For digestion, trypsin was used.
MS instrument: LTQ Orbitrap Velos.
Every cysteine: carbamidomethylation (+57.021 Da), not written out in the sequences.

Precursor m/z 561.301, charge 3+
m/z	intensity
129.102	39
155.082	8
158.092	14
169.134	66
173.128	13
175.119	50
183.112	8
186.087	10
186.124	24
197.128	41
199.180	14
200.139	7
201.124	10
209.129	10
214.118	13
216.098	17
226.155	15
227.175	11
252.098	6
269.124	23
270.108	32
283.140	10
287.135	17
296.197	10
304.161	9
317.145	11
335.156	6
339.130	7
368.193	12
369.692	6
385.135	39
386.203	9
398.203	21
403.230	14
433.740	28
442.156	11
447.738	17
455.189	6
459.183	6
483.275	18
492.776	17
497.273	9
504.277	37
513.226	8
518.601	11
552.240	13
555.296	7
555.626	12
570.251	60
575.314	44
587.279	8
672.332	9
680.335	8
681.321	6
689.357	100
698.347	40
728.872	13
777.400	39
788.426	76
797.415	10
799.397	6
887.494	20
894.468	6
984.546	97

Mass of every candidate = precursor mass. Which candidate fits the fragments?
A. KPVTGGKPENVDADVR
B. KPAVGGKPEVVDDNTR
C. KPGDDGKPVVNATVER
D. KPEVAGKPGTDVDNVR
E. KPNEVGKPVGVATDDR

Answer: C
Matches among the b and y ions: 4 for A, 4 for B, 20 for C, 5 for D and 4 for E.

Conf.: 99%
Labelled peaks: 175.119 = y1; 304.161 = y2; 403.230 = y3; 504.277 = y4; 575.314 = y5; 689.357 = y6; 788.426 = y7; 887.494 = y8; 984.546 = y9; 492.776 = y9^2+; 728.872 = y14^2+; 777.400 = y15^2+; 518.601 = y15^3+; 226.155 = b2; 398.203 = b4; 513.226 = b5; 570.251 = b6; 698.347 = b7; 894.468 = b9; 447.738 = b9^2+; 497.273 = b10^2+; 158.092 = y1-17; 287.135 = y2-17; 386.203 = y3-17; 672.332 = y6-17; 209.129 = b2-17; 552.240 = b6-18; 680.335 = b7-18; 681.321 = b7-17; 555.296 = p-18^3+; 555.626 = p-17^3+; 155.082 = internal-PG; 169.134 = internal-PV-28; 173.128 = internal-TV-28; 183.112 = internal-TV-18; 186.087 = internal-NA; 186.124 = internal-GK; 197.128 = internal-PV; 201.124 = internal-TV; 214.118 = internal-VN; 270.108 = internal-PGD; 296.197 = internal-PVV; 385.135 = internal-PGDD; 442.156 = internal-PGDDG